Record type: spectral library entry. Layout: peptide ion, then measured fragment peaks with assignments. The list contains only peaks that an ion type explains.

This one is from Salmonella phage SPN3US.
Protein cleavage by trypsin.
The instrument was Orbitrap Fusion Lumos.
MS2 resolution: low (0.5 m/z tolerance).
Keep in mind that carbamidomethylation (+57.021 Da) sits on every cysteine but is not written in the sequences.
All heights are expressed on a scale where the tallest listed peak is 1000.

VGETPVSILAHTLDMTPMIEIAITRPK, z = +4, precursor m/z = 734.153
129.15 (183) a2 or y1-H2O
157.09 (484) b2
244.17 (230) y2
258.19 (127) a3
286.21 (342) b3
369.22 (182) b4-H2O
387.20 (236) b4
400.25 (139) y3
464.46 (113) y8++
501.29 (360) y4
502.28 (116) y4 13C
521.03 (138) y9++
614.36 (488) y5
615.37 (204) y5 13C
634.84 (322) y11++
685.42 (1000) y6
686.41 (458) y6 13C
717.57 (150) b14++
784.59 (118) y21+++
798.45 (481) y7
799.45 (318) y7 13C
824.61 (133) b16-H2O++
850.20 (344) y23+++
927.45 (500) y8
984.52 (190) y17++
1040.53 (198) y9
Match confidence: 0.99

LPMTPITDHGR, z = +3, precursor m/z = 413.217
104.06 (65) imm. M
110.02 (143) imm. H
175.09 (199) y1
183.15 (581) a2
185.10 (208) y3++
211.11 (273) b2
215.09 (60) y2-NH3
232.14 (175) y2
242.61 (106) y4++
284.12 (71) y5-H2O++
293.15 (57) y5++
314.11 (114) a3
349.76 (109) y6++
352.09 (69) y3-NH3
369.22 (1000) y3
370.30 (78) y3 13C
375.64 (163) y10+++
389.23 (164) y7-H2O++
398.13 (648) y7++
439.64 (129) y8-H2O++
443.25 (67) b4
448.88 (253) y8++
484.12 (273) y4
514.27 (56) y9++
567.25 (83) y5-H2O
585.19 (883) y5
586.22 (155) y5 13C
698.26 (304) y6
699.22 (75) y6 13C
777.38 (61) y7-H2O
795.33 (702) y7
796.33 (118) y7 13C
896.34 (141) y8
Match confidence: 0.99

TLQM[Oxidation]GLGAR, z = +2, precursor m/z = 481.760
175.12 (135) y1
187.13 (1000) a2
215.15 (184) b2
246.19 (40) y2
303.28 (211) y3
343.24 (63) b3
374.70 (96) y7++
416.36 (63) y4
620.32 (268) y6
731.39 (83) y7-NH3
732.42 (42) y7-NH3 13C
748.40 (428) y7
749.50 (47) y7 13C
Match confidence: 0.99

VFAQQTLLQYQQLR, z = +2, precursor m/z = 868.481
120.10 (670) imm. F
136.15 (417) imm. Y
175.17 (688) y1
219.13 (884) a2
229.08 (326) b2-H2O
247.09 (854) b2
288.19 (253) y2
318.14 (492) b3
416.27 (279) y3
429.22 (259) b4-NH3
475.17 (357) y7++
544.27 (265) y4
707.32 (571) y5
835.36 (957) y6
948.43 (1000) y7
1061.47 (644) y8
1145.50 (299) y9-NH3
1162.57 (766) y9
1290.52 (400) y10
Match confidence: 0.99

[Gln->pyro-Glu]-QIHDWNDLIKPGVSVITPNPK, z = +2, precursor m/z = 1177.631
110.07 (140) imm. H
147.11 (97) y1
226.13 (221) y2-H2O
244.18 (1000) y2
334.27 (70) a3
341.16 (164) y3-NH3
358.19 (140) y3
362.19 (407) b3
363.24 (92) b3 13C
455.22 (982) y4
456.21 (255) y4 13C
477.20 (939) b4
478.20 (276) b4 13C
539.24 (60) y5-NH3
556.26 (372) y5
557.26 (155) y5 13C
635.23 (224) a5
663.22 (279) b5
664.25 (137) b5 13C
669.37 (142) y6
670.35 (68) y6 13C
768.45 (67) y7
777.27 (221) b6
855.44 (115) y8
875.25 (76) b7-NH3
892.29 (889) b7
893.27 (495) b7 13C
977.38 (100) a8
988.40 (77) b8-NH3
1005.36 (471) b8
1090.45 (89) a9
1108.52 (551) y11
1118.36 (281) b9
1236.57 (153) y12
Match confidence: 0.99